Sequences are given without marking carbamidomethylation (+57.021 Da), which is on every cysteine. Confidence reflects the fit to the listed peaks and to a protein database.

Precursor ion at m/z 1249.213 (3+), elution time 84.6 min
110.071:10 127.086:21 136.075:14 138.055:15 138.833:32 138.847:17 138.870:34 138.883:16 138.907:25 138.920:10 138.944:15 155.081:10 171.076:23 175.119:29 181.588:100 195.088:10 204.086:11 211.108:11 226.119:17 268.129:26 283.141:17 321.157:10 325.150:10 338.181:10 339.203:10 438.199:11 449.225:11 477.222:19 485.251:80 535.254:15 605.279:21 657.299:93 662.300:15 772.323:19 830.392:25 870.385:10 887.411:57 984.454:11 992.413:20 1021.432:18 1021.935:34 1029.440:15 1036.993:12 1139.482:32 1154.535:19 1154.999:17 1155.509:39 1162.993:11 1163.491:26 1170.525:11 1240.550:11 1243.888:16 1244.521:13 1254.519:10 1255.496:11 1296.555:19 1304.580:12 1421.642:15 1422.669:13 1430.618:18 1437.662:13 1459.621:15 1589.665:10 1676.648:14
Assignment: GPQGHQGPAGPP(+15.99)GPP(+15.99)GP(+15.99)P(+15.99)GP(+15.99)PGVSGGGYDFGYDGDFYR (20%); or GPQGHQGPAGPP(+15.99)GP(+15.99)PGP(+15.99)P(+15.99)GPP(+15.99)GVSGGGYDFGYDGDFYR (20%); or GPQGHQGPAGPP(+15.99)GP(+15.99)P(+15.99)GPP(+15.99)GP(+15.99)PGVSGGGYDFGYDGDFYR (15%); or GPQGHQGPAGPP(+15.99)GP(+15.99)PGPP(+15.99)GP(+15.99)P(+15.99)GVSGGGYDFGYDGDFYR (5%)
Measured neutral mass: 3744.617 Da
Peak identities (best match): 110.07 immonium H, 127.09 a2, 136.08 immonium Y, 155.08 b2, 171.08 P(+15.99)G internal, 175.12 y1, 195.09 GH internal, 211.11 PP(+15.99) internal, 226.12 PQ internal, 268.13 GPP(+15.99) internal, 283.14 b3, 321.16 y2-NH3, 325.15 GPP(+15.99)G internal, 338.18 y2, 438.20 P(+15.99)GPP(+15.99)G internal, 449.23 a5, 477.22 b5, 485.25 y3, 535.25 PP(+15.99)GPP(+15.99)G internal, 605.28 b6, 657.30 y5, 662.30 b7, 772.32 y6, 830.39 b9, 870.39 b10-NH3, 887.41 b10, 984.45 b11, 992.41 y8, 1021.43 y19 2+, 1021.94 y19 2+ isotope, 1139.48 y9, 1154.54 b13, 1162.99 y22 2+, 1163.49 y22 2+ isotope, 1254.52 y10, 1296.56 y25 2+, 1421.64 b16

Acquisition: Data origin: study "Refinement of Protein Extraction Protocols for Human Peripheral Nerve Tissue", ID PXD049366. The specimen is from Homo sapiens. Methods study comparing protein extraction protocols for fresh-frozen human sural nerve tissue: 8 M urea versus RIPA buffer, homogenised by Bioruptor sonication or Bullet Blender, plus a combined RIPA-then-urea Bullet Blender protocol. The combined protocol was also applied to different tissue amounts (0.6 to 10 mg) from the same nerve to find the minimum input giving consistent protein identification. Conditions of this sample: material: sural nerve tissue, fresh frozen; extract: 8 M urea, Bioruptor sonication. The protease used was trypsin. Run on Orbitrap Eclipse, fragmented with HCD.